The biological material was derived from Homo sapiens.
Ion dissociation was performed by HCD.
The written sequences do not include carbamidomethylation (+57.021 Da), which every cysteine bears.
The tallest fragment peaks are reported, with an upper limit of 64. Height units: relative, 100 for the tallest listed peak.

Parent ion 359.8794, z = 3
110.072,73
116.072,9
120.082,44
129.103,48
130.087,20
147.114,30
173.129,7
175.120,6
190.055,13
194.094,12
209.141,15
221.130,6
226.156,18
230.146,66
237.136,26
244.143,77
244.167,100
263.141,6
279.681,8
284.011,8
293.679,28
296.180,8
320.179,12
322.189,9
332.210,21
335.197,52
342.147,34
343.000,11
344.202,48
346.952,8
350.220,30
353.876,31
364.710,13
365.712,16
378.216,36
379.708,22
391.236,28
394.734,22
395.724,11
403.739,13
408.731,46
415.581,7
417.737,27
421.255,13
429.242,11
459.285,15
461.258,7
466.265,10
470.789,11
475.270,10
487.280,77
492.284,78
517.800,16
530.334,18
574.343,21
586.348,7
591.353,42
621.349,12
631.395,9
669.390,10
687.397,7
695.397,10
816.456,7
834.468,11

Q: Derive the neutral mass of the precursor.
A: The calculation (m/z − 1.00728) × 3 returns 1076.616 Da.

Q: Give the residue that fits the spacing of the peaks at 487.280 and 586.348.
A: The gap amounts to 99.068; the matching residue is valine (V) at residue mass 99.068.

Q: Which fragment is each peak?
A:
- 110.072: immonium H
- 120.082: immonium F
- 129.103: y1-H2O+
- 130.087: y1-NH3+
- 147.114: y1+
- 209.141: a2+
- 226.156: y2-H2O+
- 237.136: b2+
- 244.143: b4++
- 244.167: y2+
- 293.679: b5++
- 296.180: y5++
- 332.210: b3-H2O+
- 335.197: b6-H2O++
- 344.202: b6++
- 350.220: b3+
- 353.876: p-H2O+++
- 364.710: y6++
- 391.236: y3+
- 408.731: b7-H2O++
- 417.737: b7++
- 421.255: y7++
- 459.285: a4+
- 466.265: b8++
- 470.789: y8++
- 487.280: b4+
- 492.284: y4+
- 586.348: b5+
- 591.353: y5+
- 669.390: b6-H2O+
- 687.397: b6+
- 816.456: b7-H2O+
- 834.468: b7+

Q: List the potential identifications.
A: HVLHVTFPK, 99%

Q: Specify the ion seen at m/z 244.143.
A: For m/z 244.143, the assignment is b4++: the first 4 residues (HVLH), charge 2+.

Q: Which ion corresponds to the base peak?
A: For m/z 244.167, the assignment is y2+: the last 2 residues (PK), charge 1+.